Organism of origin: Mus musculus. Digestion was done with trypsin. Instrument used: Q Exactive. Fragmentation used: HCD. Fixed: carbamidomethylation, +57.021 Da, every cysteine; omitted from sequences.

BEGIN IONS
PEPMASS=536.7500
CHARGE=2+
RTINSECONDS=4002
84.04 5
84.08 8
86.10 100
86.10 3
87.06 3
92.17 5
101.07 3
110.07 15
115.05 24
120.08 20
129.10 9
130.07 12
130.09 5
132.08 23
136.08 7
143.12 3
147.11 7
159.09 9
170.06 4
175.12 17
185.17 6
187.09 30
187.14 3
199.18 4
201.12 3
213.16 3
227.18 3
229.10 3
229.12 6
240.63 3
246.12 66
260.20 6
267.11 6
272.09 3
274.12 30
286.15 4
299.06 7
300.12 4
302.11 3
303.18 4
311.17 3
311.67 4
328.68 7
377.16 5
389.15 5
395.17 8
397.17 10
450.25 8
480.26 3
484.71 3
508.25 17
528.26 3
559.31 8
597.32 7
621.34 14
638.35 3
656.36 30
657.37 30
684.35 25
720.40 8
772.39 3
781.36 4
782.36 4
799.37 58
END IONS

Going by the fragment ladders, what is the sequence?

The precursor at m/z 536.7500, charge 2+, has a neutral mass of 1071.485 Da.

y series from the C-terminal end, starting value H2O + H+ (19.018):
y1 175.12: +156.10 = R
y2 303.18: +128.06 = Q
y3 450.25: +147.07 = F
y4 597.32: +147.07 = F
y5 684.35: +87.03 = S
y6 799.37: +115.02 = D
Delta mass, final y ion to intact peptide (MH+): 273.12 = a gap, perhaps C(+57.02) + L/I, or S + W

Beginning at a proton (1.007), read the b ions from the N-terminus:
b2 274.12: +273.11 = a gap, perhaps C(+57.02) + L/I, or S + W
b3 389.15: +115.03 = D

That gives [gap 273.11]DSFFQR; these steps do not settle the rest.

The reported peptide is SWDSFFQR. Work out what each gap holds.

SW weighs 273.111, for the gap of 273.11.
Whole peptide: calculated 1071.477 Da, measured 1071.485.

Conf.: 99%
Peak annotations:
246.12: a2
799.37: y6
274.12: b2
684.35: y5
120.08: imm(F)
175.12: y1
159.09: imm(W)
450.25: y3
597.32: y4
84.04: imm(Q-NH3)
389.15: b3
286.15: y2-NH3
781.36: y6-H2O
303.18: y2
484.71: y7-NH3++
101.07: imm(Q)
Another precursor seems to contribute: HEQILVLDPPSDLK (3+, m/z 535.30): y1 147.11, y2 260.20, b2 267.11, b3 395.17, b4 508.25, y5 559.31, b5 621.34, y6 656.36, b6 720.40